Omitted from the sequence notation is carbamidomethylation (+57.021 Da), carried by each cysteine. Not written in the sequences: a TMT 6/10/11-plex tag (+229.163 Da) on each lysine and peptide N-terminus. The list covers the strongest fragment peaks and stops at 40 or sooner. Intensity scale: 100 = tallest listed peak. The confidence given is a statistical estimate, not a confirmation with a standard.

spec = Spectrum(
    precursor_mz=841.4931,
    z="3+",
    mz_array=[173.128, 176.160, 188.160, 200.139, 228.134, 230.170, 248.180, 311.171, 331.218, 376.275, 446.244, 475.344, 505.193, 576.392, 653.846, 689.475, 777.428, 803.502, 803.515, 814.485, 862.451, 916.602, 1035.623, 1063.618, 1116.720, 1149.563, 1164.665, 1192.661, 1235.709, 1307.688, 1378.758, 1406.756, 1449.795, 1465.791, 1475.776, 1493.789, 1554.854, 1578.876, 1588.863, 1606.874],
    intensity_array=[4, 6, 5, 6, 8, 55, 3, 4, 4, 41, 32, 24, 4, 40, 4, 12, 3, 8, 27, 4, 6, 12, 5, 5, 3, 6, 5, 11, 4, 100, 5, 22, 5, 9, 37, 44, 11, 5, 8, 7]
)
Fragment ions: 376.275 -> y1+, 475.344 -> y2+, 576.392 -> y3+, 689.475 -> y4+, 803.515 -> y5+, 916.602 -> y6+, 1116.720 -> y8+, 331.218 -> b1+, 446.244 -> b2+, 803.502 -> b3+, 1063.618 -> b5+, 1192.661 -> b6+, 1307.688 -> b7+, 1406.756 -> b8+, 1493.789 -> b9+, 1606.874 -> b10+, 1475.776 -> b9-H2O+, 1588.863 -> b10-H2O+, 1035.623 -> a5+, 1164.665 -> a6+, 1378.758 -> a8+, 1465.791 -> a9+, 1578.876 -> a10+, 200.139 -> int. IN-CO, 228.134 -> int. IN, 505.193 -> int. PYED, 230.170 -> tag ion
Possible identities:
#1 TDKPYEDVSIINITVK | almost certain, 99%
Modifications: only the fixed ones
Matched intensity: 89%
Backbone bonds with an ion: 14 of 15
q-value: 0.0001
From protein: Peptidylprolyl isomerase domain and WD repeat-containing protein 1 (PPWD1, Q96BP3)
Residues: 631-646
Taxon: Homo sapiens

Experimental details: Sample source (organism): Homo sapiens. Sample details: material: secretome (cell culture supernatant). The peptides result from digestion with trypsin. The measurements were made on Q Exactive.